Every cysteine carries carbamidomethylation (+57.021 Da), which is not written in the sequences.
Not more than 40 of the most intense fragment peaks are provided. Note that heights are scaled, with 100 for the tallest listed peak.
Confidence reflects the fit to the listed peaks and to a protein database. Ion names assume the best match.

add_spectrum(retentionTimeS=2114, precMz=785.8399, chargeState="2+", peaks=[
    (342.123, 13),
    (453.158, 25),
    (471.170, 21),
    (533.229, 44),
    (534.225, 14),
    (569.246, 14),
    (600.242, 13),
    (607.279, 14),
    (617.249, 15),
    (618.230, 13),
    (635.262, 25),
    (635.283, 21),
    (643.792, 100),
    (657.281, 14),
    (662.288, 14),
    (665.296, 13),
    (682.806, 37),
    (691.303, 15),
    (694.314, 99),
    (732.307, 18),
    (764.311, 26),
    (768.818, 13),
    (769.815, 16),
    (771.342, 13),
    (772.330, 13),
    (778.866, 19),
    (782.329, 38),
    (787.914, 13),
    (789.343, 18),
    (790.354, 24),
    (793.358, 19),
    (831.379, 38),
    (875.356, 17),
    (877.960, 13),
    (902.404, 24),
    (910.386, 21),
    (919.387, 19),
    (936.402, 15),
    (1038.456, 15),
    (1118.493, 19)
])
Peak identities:
533.229 → y5
789.343 → y7
936.402 → y8
635.262 → b5
782.329 → b6
910.386 → b7
919.387 → y8-NH3
342.123 → b3-NH3
471.170 → b4-NH3
617.249 → b5-H2O
618.230 → b5-NH3
764.311 → b6-H2O
Ranking: {"QETEFFQQNQTGN": 0.90}
Modified residues: none
Error: -2.7 ppm
From protein: Antigen peptide transporter 1 (TAP1, Q03518)
Location: 271-283
Precursor neutral mass: 1569.665 Da
Termini: one end was not made by the enzyme

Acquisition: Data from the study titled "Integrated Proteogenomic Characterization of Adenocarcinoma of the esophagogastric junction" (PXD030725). Source species: Homo sapiens. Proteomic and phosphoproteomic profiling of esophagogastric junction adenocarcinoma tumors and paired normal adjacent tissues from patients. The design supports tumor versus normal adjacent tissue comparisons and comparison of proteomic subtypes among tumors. Experimental condition: material: esophagogastric junction tissue. The peptides result from digestion with trypsin. The peptides were measured on autoflex.